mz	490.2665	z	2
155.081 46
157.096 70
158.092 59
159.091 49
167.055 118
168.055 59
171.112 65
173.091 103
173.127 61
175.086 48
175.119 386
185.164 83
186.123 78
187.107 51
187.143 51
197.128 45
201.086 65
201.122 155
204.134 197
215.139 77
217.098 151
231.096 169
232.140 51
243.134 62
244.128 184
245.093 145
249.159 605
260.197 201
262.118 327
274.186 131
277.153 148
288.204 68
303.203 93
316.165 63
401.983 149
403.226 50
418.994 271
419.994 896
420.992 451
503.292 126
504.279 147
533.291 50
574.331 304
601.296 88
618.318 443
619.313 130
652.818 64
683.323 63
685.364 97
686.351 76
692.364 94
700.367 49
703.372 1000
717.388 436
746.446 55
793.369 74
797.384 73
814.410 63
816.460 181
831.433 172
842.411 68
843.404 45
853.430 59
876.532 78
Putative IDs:
* YLEASQIR 99%
Modifications: none | Cleavages seen: 6 of 7 | Observed mass: 978.518 Da
Fragment annotation: 703.372 = y6, 249.159 = a2, 175.119 = y1, 574.331 = y5, 816.460 = y7, 277.153 = b2, 503.292 = y4, 685.364 = y6-18, 686.351 = y6-17, 288.204 = y2, 158.092 = y1-17

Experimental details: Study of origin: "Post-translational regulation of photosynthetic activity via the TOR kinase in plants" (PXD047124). The sample analysed here came from Nicotiana benthamiana. The study asks how TOR kinase regulates the chloroplast ppGpp synthase RSH3. Proteomic runs in Nicotiana benthamiana leaves test proximity labelling of proteins by TurboID-LST8 against a TurboID-YFP control (with or without co-expressed RSH3-GFP, 30 min or 2 h biotin). They also map phosphosites on immunoprecipitated RSH3 N-terminal region-GFP after TOR inhibition with AZD-8055 or a mock control. Conditions of this sample: material: leaf; treatment: biotin labelling; time: 30 min; extract: streptavidin enrichment of biotinylated proteins. Enzyme used for proteolysis: trypsin. Fragment spectra were generated by HCD and measured on Q Exactive.